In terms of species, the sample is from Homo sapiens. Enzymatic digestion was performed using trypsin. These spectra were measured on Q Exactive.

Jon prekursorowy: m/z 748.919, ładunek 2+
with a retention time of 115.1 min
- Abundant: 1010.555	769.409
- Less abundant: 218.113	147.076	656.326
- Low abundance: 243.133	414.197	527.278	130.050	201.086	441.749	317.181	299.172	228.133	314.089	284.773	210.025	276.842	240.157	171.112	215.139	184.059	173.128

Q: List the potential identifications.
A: LEIGQDLIQVAVAQ
Chance of being right: 0.99

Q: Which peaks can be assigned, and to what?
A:
mz,ion
1010.555,b9
769.409,b7
218.113,y2
147.076,y1
656.326,b6
243.133,b2
414.197,int. IGQD
130.050,y1-NH3
201.086,y2-NH3
317.181,y3
299.172,y3-H2O
228.133,int. QV
171.112,int. IG
215.139,a2

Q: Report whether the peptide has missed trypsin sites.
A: Missed sites: 0.

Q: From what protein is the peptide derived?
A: Collagen alpha-3(VI) chain (COL6A3, P12111), residues 475 to 488.

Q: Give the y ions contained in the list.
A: y1, y2 and y3.